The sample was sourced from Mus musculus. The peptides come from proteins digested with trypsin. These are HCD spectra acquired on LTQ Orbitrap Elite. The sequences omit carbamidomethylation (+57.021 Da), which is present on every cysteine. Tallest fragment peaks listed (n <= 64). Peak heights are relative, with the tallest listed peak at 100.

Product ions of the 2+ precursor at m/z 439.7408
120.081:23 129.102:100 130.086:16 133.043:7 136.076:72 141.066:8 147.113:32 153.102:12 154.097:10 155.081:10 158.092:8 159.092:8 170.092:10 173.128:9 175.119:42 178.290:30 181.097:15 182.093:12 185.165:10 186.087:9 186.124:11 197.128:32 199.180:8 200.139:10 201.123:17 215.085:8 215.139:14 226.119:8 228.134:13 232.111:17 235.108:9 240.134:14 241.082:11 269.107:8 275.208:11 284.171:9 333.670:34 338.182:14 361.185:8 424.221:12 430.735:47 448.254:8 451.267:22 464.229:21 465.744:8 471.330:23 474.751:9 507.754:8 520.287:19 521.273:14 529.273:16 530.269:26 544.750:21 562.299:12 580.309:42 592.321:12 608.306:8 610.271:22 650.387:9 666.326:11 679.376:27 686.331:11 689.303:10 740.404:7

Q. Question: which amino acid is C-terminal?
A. Arginine [R].

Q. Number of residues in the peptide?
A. 7 amino acid residues.

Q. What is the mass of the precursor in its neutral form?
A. 877.467 Da [(m/z − 1.00728) × 2].

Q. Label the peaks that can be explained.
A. 175.119 is y1; 338.182 is y2; 451.267 is y3; 580.309 is y4; 679.376 is y5; 158.092 is y1-NH3; 562.299 is y4-H2O; 182.093 is b2-H2O; 430.735 is precursor-H2O^2; 136.076 is imm. Y

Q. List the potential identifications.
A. QAVELYR
Estimated confidence: 0.99

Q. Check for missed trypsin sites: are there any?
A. None were missed.